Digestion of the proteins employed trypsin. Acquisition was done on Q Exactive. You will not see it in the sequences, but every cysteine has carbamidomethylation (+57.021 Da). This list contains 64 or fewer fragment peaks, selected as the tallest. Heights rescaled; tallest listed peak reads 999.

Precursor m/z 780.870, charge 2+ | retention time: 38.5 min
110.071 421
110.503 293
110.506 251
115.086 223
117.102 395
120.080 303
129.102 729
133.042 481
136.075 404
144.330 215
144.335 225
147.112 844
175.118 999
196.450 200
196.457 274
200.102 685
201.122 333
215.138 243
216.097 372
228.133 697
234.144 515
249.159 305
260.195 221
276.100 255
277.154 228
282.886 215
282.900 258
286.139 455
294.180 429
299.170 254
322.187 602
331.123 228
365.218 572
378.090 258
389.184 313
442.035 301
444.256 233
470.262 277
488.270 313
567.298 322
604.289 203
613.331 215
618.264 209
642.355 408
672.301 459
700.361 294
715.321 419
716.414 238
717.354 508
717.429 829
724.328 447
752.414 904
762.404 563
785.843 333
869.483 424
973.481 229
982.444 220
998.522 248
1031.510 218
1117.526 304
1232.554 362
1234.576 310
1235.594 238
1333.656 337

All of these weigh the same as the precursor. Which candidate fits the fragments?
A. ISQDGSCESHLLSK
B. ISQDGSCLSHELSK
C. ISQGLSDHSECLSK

B

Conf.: very strong
Assignments:
ion	m/z
y(1)	147.112
y(2)	234.144
y(5)	613.331
y(6)	700.361
y(8)	973.481
y(10)	1117.526
y(11)	1232.554
y(13)^2+	724.328
b(2)	201.122
y(1)-H2O	129.102
y(12)-NH3^2+	672.301
y(13)-H2O^2+	715.321
int. SQD	331.123
immonium H	110.071
immonium C(cam)	133.042